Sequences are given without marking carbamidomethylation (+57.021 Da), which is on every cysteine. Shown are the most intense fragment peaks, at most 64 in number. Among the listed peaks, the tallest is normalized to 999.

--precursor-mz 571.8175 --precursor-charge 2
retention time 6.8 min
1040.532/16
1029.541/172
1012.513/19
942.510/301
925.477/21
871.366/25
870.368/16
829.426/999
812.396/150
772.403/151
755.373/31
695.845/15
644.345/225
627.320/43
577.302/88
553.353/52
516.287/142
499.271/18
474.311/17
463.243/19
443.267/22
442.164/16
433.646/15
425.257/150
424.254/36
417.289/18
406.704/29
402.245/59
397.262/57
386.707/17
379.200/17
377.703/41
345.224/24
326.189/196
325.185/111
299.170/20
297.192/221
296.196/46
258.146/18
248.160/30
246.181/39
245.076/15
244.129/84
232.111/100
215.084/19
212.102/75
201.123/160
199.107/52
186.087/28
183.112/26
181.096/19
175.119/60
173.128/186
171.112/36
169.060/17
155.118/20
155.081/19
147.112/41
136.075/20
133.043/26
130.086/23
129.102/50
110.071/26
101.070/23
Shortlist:
* LSIGQQNGGLR, 99%
Modified residues: none | Formula: C47H83N17O16 | Monoisotopic mass: 1141.6204 Da | Error: +0.1 ppm | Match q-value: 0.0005 | Observed mass: 1141.620 Da | Residues the ladder does not order: G9-L10
Peak identities: 829.43 (y8) | 942.51 (y9) | 644.35 (y6) | 173.13 (a2) | 1029.54 (y10) | 201.12 (b2) | 772.40 (y7) | 812.40 (y8-NH3) | 516.29 (y5) | 175.12 (y1) | 402.25 (y4) | 296.20 (b3-H2O) | 627.32 (y6-NH3) | 171.11 (int. IG) | 755.37 (y7-NH3) | 406.70 (y8-NH3 2+) | 186.09 (int. GQ) | 183.11 (b2-H2O) | 345.22 (y3) | 101.07 (imm Q) | 925.48 (y9-NH3) | 299.17 (int. IGQ) | 463.24 (y9-NH3 2+) | 1012.51 (y10-NH3) | 258.15 (int. SIG) | 386.71 (y7 2+)

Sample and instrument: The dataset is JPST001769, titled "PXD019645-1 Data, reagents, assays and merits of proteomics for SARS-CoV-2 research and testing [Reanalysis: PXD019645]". The sample was digested using trypsin. The peptides were measured on Orbitrap Fusion Lumos.